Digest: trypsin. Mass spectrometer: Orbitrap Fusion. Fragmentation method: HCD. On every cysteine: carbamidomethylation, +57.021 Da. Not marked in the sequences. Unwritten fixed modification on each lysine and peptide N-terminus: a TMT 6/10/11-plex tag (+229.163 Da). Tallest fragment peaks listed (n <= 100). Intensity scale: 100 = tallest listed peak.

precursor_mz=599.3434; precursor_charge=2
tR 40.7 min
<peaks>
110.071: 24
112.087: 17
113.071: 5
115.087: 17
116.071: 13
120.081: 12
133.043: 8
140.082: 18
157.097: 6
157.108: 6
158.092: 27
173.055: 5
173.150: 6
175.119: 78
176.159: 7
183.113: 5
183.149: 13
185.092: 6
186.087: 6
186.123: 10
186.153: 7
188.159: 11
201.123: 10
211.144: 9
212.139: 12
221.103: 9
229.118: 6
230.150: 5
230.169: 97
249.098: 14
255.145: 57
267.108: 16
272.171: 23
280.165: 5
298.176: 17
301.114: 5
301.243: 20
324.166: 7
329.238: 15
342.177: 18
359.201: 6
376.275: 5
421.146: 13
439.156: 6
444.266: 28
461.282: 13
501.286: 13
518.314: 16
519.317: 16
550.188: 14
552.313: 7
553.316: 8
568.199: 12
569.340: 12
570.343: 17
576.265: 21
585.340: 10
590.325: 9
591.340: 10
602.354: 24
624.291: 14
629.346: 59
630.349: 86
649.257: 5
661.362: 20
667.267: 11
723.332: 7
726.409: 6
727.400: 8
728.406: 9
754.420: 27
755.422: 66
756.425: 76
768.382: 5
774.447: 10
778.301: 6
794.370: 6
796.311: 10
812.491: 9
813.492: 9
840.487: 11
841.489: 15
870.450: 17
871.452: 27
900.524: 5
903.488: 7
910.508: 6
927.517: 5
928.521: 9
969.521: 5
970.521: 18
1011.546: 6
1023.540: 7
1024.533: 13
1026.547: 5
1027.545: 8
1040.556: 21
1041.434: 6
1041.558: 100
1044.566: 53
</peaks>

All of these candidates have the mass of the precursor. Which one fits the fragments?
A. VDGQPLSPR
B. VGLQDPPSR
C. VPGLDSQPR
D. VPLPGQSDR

Best fit: A

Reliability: firm, 99%
Ions assigned: imm. R-NH3 112.087, y1-H2O 157.108, y1-NH3 158.092, y1 175.119, tag ion 230.169, y2-NH3 255.145, y2 272.171, PLS-H2O internal 280.165, PLS internal 298.176, DGQ internal 301.114, a1 301.243, b1 329.238, y3-NH3 342.177, y3 359.201, b2 444.266, b3 501.286, y5-NH3 552.313, y5 569.340, b4 629.346, y7 754.420